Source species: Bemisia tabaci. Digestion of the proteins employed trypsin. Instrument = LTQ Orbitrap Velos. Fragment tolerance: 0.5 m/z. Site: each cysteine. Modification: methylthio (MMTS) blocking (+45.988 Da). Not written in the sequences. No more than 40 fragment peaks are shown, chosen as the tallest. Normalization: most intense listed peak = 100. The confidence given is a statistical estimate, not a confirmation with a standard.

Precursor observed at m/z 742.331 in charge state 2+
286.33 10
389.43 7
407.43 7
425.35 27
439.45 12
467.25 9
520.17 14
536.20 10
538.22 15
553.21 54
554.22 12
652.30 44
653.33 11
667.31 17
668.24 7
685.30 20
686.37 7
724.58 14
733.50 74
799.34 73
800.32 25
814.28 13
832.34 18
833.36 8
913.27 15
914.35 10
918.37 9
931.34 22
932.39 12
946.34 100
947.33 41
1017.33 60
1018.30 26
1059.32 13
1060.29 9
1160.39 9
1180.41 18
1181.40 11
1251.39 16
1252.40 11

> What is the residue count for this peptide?
12 amino acid residues.

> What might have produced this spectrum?
MTAYAFFVQTCR
Confidence: 99%

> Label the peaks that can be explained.
425.35	y3
553.21	y4
652.30	y5
799.34	y6
946.34	y7
1017.33	y8
1180.41	y9
1251.39	y10
467.25	b4
538.22	b5
685.30	b6
832.34	b7
931.34	b8
1059.32	b9
1160.39	b10
536.20	y4-NH3
520.17	b5-H2O
667.31	b6-H2O
814.28	b7-H2O
913.27	b8-H2O
733.50	parent-H2O++
554.22	y4 M+1
653.33	y5 M+1
668.24	b6-H2O M+1
686.37	b6 M+1
800.32	y6 M+1
833.36	b7 M+1
914.35	b8-H2O M+1
932.39	b8 M+1
947.33	y7 M+1
1018.30	y8 M+1
1060.29	b9 M+1
1181.40	y9 M+1
1252.40	y10 M+1

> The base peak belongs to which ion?
The peak at m/z 946.34 is y7: the last 7 residues (FFVQTCR), charge 1+.

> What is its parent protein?
HMG box domain-containing protein (BEMITA_LOCUS14075, A0A9P0ALQ2), residues 163 to 174.

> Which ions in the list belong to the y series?
y3, y4, y5, y6, y7, y8, y9 and y10.